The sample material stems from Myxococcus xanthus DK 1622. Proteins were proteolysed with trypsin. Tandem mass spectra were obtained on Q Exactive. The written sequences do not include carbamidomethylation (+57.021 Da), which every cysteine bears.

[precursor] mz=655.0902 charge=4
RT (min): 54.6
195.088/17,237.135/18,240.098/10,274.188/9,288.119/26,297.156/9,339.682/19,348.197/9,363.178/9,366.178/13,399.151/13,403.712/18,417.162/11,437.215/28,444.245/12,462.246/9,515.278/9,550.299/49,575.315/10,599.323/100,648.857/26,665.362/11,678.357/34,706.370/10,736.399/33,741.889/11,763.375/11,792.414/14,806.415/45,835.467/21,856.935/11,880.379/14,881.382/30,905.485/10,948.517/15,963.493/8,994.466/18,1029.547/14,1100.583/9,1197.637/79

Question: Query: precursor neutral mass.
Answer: The neutral mass is 2616.332 Da, from (m/z − 1.00728) × 4.

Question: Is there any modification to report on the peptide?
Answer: No, none.

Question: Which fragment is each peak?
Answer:
| m/z | ion |
|---|---|
| 274.188 | y2 |
| 665.362 | y5 |
| 736.399 | y6 |
| 835.467 | y7 |
| 1029.547 | y9 |
| 515.278 | y9++ |
| 1100.583 | y10 |
| 1197.637 | y11 |
| 599.323 | y11++ |
| 648.857 | y12++ |
| 706.370 | y13++ |
| 741.889 | y14++ |
| 792.414 | y15++ |
| 856.935 | y16++ |
| 237.135 | b2 |
| 366.178 | b3 |
| 437.215 | b4 |
| 550.299 | b5 |
| 678.357 | b6 |
| 339.682 | b6++ |
| 806.415 | b7 |
| 403.712 | b7++ |
| 905.485 | b8 |
| 444.245 | b8-H2O++ |
| 195.088 | internal-GH |
| 288.119 | internal-TAD |
| 363.178 | internal-PAGH |
| 417.162 | internal-ETAD |
| 462.246 | internal-PAGHV |

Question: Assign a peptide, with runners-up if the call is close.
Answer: VHEAIQQVETADVPAGHVAYEVVR
Match confidence: 0.99

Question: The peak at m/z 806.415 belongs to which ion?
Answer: m/z 806.415 is due to b7, that is, the first 7 residues (VHEAIQQ), charge 1+.

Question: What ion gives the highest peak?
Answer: The peak at m/z 599.323 comes from y11++, that is, the last 11 residues (PAGHVAYEVVR), charge 2+.